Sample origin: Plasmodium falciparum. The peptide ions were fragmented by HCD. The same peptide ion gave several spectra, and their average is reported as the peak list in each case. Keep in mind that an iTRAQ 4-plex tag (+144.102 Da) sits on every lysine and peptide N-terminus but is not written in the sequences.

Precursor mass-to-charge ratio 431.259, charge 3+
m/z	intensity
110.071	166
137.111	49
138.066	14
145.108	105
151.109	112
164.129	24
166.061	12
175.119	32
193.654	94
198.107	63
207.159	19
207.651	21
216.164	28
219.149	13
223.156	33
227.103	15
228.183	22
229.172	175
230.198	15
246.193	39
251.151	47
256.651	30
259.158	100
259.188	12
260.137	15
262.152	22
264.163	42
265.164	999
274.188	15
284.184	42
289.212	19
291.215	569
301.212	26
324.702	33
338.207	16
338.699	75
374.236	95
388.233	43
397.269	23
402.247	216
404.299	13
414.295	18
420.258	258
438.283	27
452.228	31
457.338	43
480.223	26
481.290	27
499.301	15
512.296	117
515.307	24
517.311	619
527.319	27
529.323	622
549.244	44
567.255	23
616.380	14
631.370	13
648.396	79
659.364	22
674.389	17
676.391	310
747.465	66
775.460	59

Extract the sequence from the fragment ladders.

At charge 3+, a precursor m/z of 431.259 gives a neutral mass of 1290.755 Da.

y ions, from the C-terminus, starting at water plus a proton (19.018):
y1 291.215: +272.197 = K(+144.10)
y2 420.258: +129.043 = E
y3 517.311: +97.053 = P
y4 616.380: +99.069 = V
Whole peptide (MH+) minus the last y ion: 675.38 = a gap, left open

The b series goes from the N-terminus, and its starting value is a proton (1.007):
b1 301.212: +300.205 = R with the terminal +144.10
b2 414.295: +113.083 = L/I
b3 529.323: +115.028 = D
b4 676.391: +147.068 = F
b5 775.460: +99.069 = V
Whole peptide (MH+, less water) minus the last b ion: 498.29 = a gap, left open

Match = RLDFVPEK, mass (calc.) = 1290.754 Da. Note that the steps do not separate L from I.

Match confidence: secure
Peak labels: 145.108 = intact tag | 151.109 = b(1)^2 | 207.651 = b(2)^2 | 227.103 = int PE | 256.651 = b(3)-NH3^2 | 259.158 = y(3)^2 | 265.164 = b(3)^2 | 274.188 = y(1)-NH3 | 291.215 = y(1) | 301.212 = b(1) | 338.699 = b(4)^2 | 388.233 = b(5)^2 | 397.269 = b(2)-NH3 | 402.247 = y(2)-H2O | 414.295 = b(2) | 420.258 = y(2) | 499.301 = y(3)-H2O | 512.296 = b(3)-NH3 | 517.311 = y(3) | 529.323 = b(3) | 616.380 = y(4) | 648.396 = a(4) | 659.364 = b(4)-NH3 | 676.391 = b(4) | 747.465 = a(5) | 775.460 = b(5)